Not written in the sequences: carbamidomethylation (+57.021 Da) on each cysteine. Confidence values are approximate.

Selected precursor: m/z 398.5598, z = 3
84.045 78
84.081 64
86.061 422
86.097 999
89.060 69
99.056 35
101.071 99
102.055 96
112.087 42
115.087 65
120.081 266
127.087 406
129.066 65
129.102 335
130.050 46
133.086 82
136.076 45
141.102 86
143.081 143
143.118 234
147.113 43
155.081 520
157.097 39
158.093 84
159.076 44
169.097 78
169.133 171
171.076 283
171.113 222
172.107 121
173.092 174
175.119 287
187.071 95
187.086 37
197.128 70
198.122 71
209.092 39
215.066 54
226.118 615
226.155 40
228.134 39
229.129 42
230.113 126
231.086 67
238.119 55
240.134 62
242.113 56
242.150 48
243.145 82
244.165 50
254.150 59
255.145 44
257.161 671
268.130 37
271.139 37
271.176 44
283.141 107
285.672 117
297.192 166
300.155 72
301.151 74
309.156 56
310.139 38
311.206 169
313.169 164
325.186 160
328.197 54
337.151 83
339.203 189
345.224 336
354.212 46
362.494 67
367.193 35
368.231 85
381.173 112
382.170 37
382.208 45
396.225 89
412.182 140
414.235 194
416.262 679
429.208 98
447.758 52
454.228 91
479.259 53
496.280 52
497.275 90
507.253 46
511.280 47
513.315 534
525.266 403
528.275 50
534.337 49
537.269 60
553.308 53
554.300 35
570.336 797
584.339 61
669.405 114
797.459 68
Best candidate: IGQ(deam)PGAVGPAGIR
Chance of being right: 0.99
Mods: deamidation on Q3
Molecular formula: C52H88N16O16
Calculated mass: 1192.6564 Da
Bonds covered: 10 of 12
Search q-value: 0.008
Protein match: Collagen alpha-2(I) chain (COL1A2, P02465)
Position in protein: 1066-1078
Neutral mass: 1192.658 Da
Order not fixed by the main ion series: I1-G2, G11-I12
Peak identities: 175.119 -> y1 +R | 345.224 -> y3 +GI | 416.262 -> y4 +A | 513.315 -> y5 +P | 257.161 -> y5 2+ | 570.336 -> y6 +G | 285.672 -> y6 2+ | 669.405 -> y7 +V | 797.459 -> y9 +GA | 447.758 -> y10 2+ +P | 171.113 -> b2 +IG | 300.155 -> b3 +Q(deam) | 454.228 -> b5 +PG | 525.266 -> b6 +A | 158.093 -> y1-NH3 | 271.176 -> y2-NH3 | 328.197 -> y3-NH3 | 553.308 -> y6-NH3 | 507.253 -> b6-H2O | 143.118 -> a2 | 497.275 -> a6 | 101.071 -> int. GA-CO | 127.087 -> int. PG-CO | 129.066 -> int. GA | 129.102 -> int. VG-CO | 141.102 -> int. PA-CO | 155.081 -> int. PG | 157.097 -> int. VG | 159.076 -> int. GQ(deam)-CO | 169.097 -> int. PA | 187.071 -> int. GQ(deam) | 226.118 -> int. PGA | 228.134 -> int. GAV | 242.150 -> int. AGI | 254.150 -> int. VGP | 283.141 -> int. GPAG | 325.186 -> int. PGAV | 339.203 -> int. PAGI | 382.208 -> int. PGAVG | 479.259 -> int. PGAVGP | 86.097 -> imm L/I | 112.087 -> imm R-NH3

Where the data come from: Conditions of this sample: material: bone. Digestion enzyme: trypsin. Mass spectrometer used: Q Exactive Plus.